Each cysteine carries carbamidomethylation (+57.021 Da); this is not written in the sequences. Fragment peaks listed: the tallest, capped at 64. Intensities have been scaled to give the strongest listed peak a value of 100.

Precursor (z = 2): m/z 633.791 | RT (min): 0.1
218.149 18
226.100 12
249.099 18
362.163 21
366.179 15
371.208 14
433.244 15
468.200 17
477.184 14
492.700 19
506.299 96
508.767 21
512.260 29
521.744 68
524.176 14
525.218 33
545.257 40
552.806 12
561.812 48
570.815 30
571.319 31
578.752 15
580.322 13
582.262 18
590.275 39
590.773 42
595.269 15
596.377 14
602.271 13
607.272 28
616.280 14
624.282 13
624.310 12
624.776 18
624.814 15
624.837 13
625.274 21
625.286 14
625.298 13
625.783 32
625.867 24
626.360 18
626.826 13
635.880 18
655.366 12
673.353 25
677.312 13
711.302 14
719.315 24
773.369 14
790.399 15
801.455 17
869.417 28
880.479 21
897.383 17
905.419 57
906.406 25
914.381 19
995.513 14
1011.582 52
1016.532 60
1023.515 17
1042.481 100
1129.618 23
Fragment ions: 218.149 is y2 +AK; 677.312 is y6; 790.399 is y7 +I; 905.419 is y8 +D; 1042.481 is y9 +H; 521.744 is y9++; 362.163 is b3 +SHH; 477.184 is b4 +D; 590.275 is b5 +I; 719.315 is b6 +E; 468.200 is b8++ +TD; 525.218 is b9++ +N; 773.369 is y7-NH3; 624.776 is prec-H2O++; 625.274 is prec-NH3++; 366.179 is int HDI
Possible peptides: {"SHHDIETDNAK": "very strong, 99%"}
Molecular formula: C51H79N17O21
Monoisotopic mass: 1265.5636 Da
Bonds covered: 7 of 10
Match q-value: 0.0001
Protein match: Protein transport protein SEC23 (EDS130_LOCUS3680, A0A813R5R2)
Location: 316-326
Precursor neutral mass: 1265.567 Da

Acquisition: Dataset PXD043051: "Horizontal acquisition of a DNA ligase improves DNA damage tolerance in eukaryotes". The sample derives from Adineta vaga. Digested with trypsin. Analysis was carried out on timsTOF Pro.